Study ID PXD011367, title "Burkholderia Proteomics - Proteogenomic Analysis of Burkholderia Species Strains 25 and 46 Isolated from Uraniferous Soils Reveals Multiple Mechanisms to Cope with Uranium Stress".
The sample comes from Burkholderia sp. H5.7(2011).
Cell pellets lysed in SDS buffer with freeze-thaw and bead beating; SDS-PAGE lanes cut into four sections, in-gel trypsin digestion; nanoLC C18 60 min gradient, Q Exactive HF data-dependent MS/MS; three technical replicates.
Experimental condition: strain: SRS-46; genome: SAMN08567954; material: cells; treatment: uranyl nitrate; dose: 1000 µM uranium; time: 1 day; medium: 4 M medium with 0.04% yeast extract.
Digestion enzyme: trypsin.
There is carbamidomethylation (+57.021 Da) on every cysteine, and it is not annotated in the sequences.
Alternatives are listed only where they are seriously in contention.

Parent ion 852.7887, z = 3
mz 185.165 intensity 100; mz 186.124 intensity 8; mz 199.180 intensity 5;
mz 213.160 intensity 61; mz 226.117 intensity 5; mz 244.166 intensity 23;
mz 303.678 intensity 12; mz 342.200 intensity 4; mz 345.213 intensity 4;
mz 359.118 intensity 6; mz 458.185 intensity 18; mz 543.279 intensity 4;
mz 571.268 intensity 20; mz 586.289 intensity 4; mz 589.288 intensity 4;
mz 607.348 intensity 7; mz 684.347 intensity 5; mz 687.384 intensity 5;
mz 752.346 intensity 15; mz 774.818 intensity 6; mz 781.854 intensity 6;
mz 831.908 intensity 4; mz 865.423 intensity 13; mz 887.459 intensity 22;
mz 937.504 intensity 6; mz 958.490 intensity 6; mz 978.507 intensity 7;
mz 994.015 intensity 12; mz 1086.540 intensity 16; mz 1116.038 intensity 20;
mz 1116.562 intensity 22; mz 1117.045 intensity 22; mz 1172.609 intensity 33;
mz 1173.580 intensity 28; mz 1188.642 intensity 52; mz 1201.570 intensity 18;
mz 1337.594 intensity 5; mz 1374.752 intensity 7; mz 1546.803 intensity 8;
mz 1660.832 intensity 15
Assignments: 244.166 = y2 +PK | 345.213 = y3 +T | 589.288 = y5 +ED | 752.346 = y6 +Y | 865.423 = y7 +I | 978.507 = y8 +L | 1188.642 = y10 +PL | 687.384 = y12++ +GK | 1660.832 = y15 +DGD | 887.459 = y16++ +I | 994.015 = y18++ +NV | 1116.038 = y20++ +DE | 1172.609 = y21++ +I | 213.160 = b2 +VI | 684.347 = b6 | 571.268 = y5-H2O | 185.165 = a2 | 186.124 = internal GK | 342.200 = internal IID | 359.118 = internal DEN | 458.185 = internal DENV
Hits:
  VIIDENVIDGDGKPLLIYEDTPK - firm
Modified residues: none
Elemental formula: C115H186N26O39
Precursor mass error: +2.8 ppm
Intensity explained: 70%
Cleavages seen: 14 of 22
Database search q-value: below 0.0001
Stretches of unproven order: V1-I2, D4-E5, D9-D11, G12-K13, P14-L15, E19-D20, P22-K23